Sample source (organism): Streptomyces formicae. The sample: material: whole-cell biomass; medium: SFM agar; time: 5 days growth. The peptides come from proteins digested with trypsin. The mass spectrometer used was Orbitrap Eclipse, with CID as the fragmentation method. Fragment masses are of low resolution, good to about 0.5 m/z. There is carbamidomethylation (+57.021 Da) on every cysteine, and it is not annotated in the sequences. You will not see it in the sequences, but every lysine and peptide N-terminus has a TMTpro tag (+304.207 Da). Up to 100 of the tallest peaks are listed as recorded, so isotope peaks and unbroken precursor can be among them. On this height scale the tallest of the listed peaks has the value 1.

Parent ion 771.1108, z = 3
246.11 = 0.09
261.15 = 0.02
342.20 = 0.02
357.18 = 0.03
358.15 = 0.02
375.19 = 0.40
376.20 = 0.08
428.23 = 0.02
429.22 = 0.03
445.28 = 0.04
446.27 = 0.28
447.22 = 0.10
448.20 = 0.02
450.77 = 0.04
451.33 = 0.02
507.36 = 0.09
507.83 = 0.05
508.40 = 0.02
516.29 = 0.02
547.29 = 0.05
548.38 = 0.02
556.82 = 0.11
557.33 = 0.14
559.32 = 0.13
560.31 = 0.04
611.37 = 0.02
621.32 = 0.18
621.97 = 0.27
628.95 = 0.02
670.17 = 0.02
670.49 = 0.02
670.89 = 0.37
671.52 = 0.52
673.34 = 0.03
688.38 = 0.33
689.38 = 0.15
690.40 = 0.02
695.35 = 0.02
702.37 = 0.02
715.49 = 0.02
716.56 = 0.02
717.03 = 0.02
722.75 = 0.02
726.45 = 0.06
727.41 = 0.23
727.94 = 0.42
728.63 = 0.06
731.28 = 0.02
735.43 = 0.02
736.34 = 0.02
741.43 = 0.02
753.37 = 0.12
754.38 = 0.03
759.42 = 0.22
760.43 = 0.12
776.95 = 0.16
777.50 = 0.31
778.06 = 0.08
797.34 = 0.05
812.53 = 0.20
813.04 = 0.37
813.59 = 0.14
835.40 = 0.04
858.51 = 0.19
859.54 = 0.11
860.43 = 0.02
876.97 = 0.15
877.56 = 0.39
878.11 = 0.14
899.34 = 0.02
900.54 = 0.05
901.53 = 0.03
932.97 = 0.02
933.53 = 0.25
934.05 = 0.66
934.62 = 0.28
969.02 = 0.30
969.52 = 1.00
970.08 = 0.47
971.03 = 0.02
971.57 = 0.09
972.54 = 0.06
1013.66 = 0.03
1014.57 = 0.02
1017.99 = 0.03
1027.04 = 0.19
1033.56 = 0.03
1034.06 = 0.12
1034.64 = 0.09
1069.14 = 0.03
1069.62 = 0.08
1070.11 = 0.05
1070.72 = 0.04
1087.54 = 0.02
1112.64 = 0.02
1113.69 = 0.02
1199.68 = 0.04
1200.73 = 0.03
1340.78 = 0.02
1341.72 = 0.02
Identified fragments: 246.11 (y(2) +AR); 375.19 (y(3) +E); 446.27 (y(4) +A); 559.32 (y(5) +L); 688.38 (y(6) +E); 759.42 (y(7) +A); 858.51 (y(8) +V); 971.57 (y(9) +L); 1199.68 (y(11) +EV); 547.29 (b(2) +EL); 715.49 (b(4) +PA); 900.54 (b(6) +GQ); 1013.66 (b(7) +L); 507.36 (b(7) 2+); 1112.64 (b(8) +V); 556.82 (b(8) 2+); 621.32 (b(9) 2+ +E); 1340.78 (b(10) +V); 670.89 (b(10) 2+); 727.41 (b(11) 2+ +L); 776.95 (b(12) 2+ +V); 812.53 (b(13) 2+ +A); 876.97 (b(14) 2+ +E); 934.05 (b(15) 2+ +L); 969.52 (b(16) 2+ +A); 1034.06 (b(17) 2+ +E); 1069.14 (b(18) 2+ +A); 357.18 (y(3)-H2O); 429.22 (y(4)-NH3); 376.20 (y(3) isotope); 447.22 (y(4) isotope); 548.38 (b(2) isotope); 560.31 (y(5) isotope); 689.38 (y(6) isotope); 760.43 (y(7) isotope); 859.54 (y(8) isotope); 901.53 (b(6) isotope); 972.54 (y(9) isotope); 1014.57 (b(7) isotope); 1200.73 (y(11) isotope)
Matches: {"ELPAGQLVEVLVAELAEAR": "99%"}
Mods: only the fixed ones
Monoisotopic mass: 2310.3120 Da
Matched intensity: 52%
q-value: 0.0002
Source protein: Probable nitronate monooxygenase (KY5_2668c, A0A291Q843)
Protein positions: 313-331
Taxon: Streptomyces formicae
Neutral mass: 2310.311 Da
Order taken from the database: E1-L2, P3-A4, G5-Q6